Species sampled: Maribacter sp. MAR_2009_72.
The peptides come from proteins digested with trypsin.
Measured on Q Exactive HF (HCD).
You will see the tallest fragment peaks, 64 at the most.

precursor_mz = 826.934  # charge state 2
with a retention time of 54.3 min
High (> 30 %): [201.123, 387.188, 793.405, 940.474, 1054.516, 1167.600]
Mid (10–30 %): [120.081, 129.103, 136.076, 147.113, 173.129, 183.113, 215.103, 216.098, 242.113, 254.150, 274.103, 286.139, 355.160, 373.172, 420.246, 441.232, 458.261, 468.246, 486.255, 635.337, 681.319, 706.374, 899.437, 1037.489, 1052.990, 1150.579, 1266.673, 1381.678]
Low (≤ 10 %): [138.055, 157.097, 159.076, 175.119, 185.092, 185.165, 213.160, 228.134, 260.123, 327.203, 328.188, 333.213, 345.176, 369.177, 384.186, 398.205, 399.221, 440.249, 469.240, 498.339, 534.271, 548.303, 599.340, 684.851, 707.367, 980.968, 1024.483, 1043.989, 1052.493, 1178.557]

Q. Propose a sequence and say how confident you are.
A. LSADVLNFSASQSSVK [0.90]

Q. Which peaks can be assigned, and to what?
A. y10 = 1054.516, y11 = 1167.600, y8 = 793.405, y9 = 940.474, b4 = 387.188, b2 = 201.123, b5 = 486.255, int. SADV = 373.172, int. SAD = 274.103, y7 = 706.374, y6 = 635.337, a2 = 173.129, a5 = 458.261, y12 = 1266.673, b5-H2O = 468.246, int. SQ = 216.098, b2-H2O = 183.113, int. ADV = 286.139, y1-H2O = 129.103, b3-H2O = 254.150, y4 = 420.246, y10-NH3 = 1037.489, int. DV = 215.103, y1 = 147.113, y11-NH3 = 1150.579, immonium F = 120.081, b4-H2O = 369.177, int. VL-CO = 185.165, b6 = 599.340, int. SA = 159.076, int. VL = 213.160, y3 = 333.213, int. ADVL = 399.221, y5 = 548.303, int. LN = 228.134, int. VLN = 327.203, int. DVL = 328.188